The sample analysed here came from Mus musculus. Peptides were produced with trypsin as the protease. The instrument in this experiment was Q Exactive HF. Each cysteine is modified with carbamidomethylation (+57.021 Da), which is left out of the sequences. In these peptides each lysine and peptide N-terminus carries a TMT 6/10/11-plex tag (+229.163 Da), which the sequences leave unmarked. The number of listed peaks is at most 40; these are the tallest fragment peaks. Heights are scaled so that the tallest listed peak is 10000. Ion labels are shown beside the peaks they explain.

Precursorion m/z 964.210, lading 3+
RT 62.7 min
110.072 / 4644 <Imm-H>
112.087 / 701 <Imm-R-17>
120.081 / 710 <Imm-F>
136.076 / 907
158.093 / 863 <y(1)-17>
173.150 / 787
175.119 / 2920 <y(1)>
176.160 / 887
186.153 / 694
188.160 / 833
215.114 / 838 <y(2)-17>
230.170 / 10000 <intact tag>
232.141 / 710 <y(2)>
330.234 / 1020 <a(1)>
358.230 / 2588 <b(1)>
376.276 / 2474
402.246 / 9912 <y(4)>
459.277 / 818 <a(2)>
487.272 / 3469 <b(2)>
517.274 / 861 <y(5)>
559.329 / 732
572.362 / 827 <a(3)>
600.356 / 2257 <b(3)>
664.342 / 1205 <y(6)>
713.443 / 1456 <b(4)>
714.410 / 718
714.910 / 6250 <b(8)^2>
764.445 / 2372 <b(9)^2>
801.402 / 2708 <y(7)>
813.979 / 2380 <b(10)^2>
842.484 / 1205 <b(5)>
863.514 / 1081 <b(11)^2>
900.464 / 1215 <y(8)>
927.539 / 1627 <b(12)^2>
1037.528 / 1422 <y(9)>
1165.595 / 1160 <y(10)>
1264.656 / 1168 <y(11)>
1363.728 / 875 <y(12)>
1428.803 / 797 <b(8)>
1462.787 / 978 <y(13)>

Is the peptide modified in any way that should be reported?
No modification to report.

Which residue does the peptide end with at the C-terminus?
That is arginine (R).

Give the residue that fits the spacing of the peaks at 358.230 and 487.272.
Gap 129.042: glutamate (E), residue mass 129.043.

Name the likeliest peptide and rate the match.
QEILENKDVVVQHVHFDGLGR
Confidence: 99%

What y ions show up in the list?
y1, y2, y4, y5, y6, y7, y8, y9, y10, y11, y12 and y13.